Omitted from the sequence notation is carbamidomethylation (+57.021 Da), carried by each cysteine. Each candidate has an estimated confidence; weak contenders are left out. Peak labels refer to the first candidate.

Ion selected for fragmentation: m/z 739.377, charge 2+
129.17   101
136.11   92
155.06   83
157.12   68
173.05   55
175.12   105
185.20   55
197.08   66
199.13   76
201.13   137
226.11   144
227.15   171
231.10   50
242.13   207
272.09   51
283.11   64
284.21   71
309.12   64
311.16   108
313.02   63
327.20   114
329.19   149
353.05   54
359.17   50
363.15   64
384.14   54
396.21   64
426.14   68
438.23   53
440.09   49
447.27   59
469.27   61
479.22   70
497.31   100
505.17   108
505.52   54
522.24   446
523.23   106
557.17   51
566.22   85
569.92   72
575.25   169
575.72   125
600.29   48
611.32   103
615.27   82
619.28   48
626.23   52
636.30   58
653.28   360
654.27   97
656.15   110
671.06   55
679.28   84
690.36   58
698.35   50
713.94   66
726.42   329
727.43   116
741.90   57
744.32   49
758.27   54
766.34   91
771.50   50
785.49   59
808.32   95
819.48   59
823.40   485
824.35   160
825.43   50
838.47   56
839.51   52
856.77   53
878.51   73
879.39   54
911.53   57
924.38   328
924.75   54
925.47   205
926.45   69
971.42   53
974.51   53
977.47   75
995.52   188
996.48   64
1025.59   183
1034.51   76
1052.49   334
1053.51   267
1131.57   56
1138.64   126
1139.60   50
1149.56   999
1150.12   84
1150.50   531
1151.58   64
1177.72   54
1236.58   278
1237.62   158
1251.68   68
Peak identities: y1 +R = 175.12 | y4 +PSY = 522.24 | y5 +M = 653.28 | y6 +I = 766.34 | y7 +G = 823.40 | y8 +T = 924.38 | y9 +A = 995.52 | y10 +G = 1052.49 | y11 +P = 1149.56 | y11^2 = 575.25 | y12 +S = 1236.58 | b2 +GA = 129.17 | b3 +I = 242.13 | b4 +S = 329.19 | b5 +P = 426.14 | b10 = 825.43 | y1-H2O = 157.12 | y4-NH3 = 505.17 | y5-NH3 = 636.30 | y9-H2O = 977.47 | y10-H2O = 1034.51 | y11-H2O = 1131.57 | y11-H2O^2 = 566.22 | b4-H2O = 311.16 | imm Y = 136.11 | y4+i = 523.23 | y5+i = 654.27 | y7+i = 824.35 | y9+i = 996.48 | y12+i = 1237.62
Peptide call: GAISPGATGIMPSYR
Confidence: very strong
Modifications: none
Chemical formula: C64H104N18O20S
Cleavages seen: 11 of 14
Protein: Uncharacterized protein (Tery_0151, Q11A28)
Precursor neutral mass: 1476.739 Da

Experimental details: organism=Trichodesmium erythraeum IMS101. Sample details: strain: IMS101. Proteins were cut into peptides with trypsin. Recorded on Orbitrap Fusion. Expect fragment mass errors of up to 0.5 m/z.